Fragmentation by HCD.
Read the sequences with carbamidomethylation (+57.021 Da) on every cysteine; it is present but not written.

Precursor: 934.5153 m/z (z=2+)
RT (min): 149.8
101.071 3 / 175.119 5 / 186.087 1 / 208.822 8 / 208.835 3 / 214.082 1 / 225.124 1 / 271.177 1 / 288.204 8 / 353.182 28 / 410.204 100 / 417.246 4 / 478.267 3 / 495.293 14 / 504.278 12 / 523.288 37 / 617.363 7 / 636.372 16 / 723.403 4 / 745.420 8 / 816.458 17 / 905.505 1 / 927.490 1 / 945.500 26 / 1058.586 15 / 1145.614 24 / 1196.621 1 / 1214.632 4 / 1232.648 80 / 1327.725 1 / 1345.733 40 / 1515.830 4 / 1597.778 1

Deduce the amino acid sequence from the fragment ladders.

Precursor m/z = 934.5153, charge = 2+, neutral mass = 1867.016 Da.

y-ion series, C-terminus onward, starting at 19.018 (water plus a proton):
y1 175.119: +156.101 = R
y2 288.204: +113.085 = L/I
y3 417.246: +129.042 = E
y4 504.278: +87.032 = S
y5 617.363: +113.085 = L/I
y6 745.420: +128.057 = Q
y7 816.458: +71.038 = A
y8 945.500: +129.042 = E
y9 1058.586: +113.086 = L/I
y10 1145.614: +87.028 = S
y11 1232.648: +87.034 = S
y12 1345.733: +113.085 = L/I
y14 1515.830: +170.097 = possibly A + V, or G + L/I
Mass difference, last y ion to MH+: 352.19 = a gap that this step does not resolve

Series: b; read from: N-terminus; start: a proton (1.007):
b ion 225.124: +224.117 = a gap that this step does not resolve
b ion 353.182: +128.058 = Q
b ion 410.204: +57.022 = G
b ion 523.288: +113.084 = L/I
b ion 636.372: +113.084 = L/I
b ion 723.403: +87.031 = S

So far the sequence reads (224.117 Da)QGLLSSLEAQLSELR, with masses in place of the unread parts. I and L are not distinguished.

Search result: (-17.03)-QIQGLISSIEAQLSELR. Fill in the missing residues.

224.117: (-17.03)-QI, 224.116 by calculation
Peptide mass: 1867.005 Da (calculated).

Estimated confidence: very high
Fragment assignments: b4 410.20; y11 1232.65; y12 1345.73; b5 523.29; b3 353.18; y8 945.50; y10 1145.61; y7 816.46; b6 636.37; y9 1058.59; a5 495.29; y4 504.28; y6 745.42; y2 288.20; y5 617.36; y1 175.12; y3 417.25; y14 1515.83; y11-H2O 1214.63; b7 723.40; Imm-Q 101.07; QG internal 186.09; y12-H2O 1327.73; y2-NH3 271.18; y8-H2O 927.49; b9-H2O 905.51; b2 225.12